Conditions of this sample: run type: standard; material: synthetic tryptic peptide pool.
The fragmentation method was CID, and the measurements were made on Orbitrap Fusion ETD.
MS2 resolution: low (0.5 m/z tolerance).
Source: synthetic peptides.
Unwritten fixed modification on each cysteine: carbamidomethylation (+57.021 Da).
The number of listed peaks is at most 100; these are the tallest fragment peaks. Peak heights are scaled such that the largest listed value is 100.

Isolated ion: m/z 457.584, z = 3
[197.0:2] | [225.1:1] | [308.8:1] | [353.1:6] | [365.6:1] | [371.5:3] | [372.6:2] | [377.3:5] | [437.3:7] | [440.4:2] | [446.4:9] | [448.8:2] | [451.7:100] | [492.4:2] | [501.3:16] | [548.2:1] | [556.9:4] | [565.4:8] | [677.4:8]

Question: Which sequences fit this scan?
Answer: QLQQEQLERAK - almost certain

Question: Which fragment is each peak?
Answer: 353.1 -> b3-17, 377.3 -> y9^3+, 437.3 -> y7^2+, 451.7 -> precursor-18^3+, 501.3 -> y8^2+, 565.4 -> y9^2+

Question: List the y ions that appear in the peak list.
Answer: y7, y8 and y9.